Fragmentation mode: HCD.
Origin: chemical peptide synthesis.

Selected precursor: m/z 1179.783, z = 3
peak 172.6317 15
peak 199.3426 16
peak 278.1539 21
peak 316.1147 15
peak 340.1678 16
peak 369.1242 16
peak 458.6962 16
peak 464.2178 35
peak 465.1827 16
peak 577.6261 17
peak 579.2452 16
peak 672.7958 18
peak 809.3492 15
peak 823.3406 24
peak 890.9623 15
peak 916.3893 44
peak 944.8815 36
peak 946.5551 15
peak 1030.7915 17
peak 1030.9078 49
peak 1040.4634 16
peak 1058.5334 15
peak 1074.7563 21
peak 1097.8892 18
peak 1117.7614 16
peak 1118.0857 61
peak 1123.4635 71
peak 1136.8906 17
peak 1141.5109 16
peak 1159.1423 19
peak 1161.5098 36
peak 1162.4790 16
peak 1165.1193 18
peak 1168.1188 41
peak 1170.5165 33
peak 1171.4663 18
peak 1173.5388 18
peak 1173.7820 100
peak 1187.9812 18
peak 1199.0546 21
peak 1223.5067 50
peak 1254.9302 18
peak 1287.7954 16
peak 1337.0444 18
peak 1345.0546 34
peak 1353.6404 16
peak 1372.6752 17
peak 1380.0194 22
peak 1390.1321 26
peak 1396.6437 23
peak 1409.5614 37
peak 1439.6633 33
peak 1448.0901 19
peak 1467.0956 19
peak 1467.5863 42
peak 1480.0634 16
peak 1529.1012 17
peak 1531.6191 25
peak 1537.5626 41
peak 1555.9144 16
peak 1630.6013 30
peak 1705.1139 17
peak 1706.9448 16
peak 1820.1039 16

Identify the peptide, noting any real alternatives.
GEEC[+57.0215]EDENEAEGKGDNEGEDEGEIHAEDGEMK (confident)

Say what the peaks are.
278.1539 → y2
316.1147 → b3
458.6962 → y8++
464.2178 → y4
579.2452 → y5
672.7958 → y12++
823.3406 → y15++
916.3893 → y8
944.8815 → y17++
1030.9078 → y19++
1074.7563 → y29+++
1117.7614 → y30+++
1123.4635 → y21++
1173.7820 → precursor-H2O+++
1187.9812 → y22++
1223.5067 → y23++
1254.9302 → b23++
1345.0546 → y25++
1380.0194 → b25++
1409.5614 → y26++
1467.0956 → y27++
1467.5863 → y27++ 13C
1480.0634 → b27++
1531.6191 → y28++
1537.5626 → b28++
1630.6013 → b30++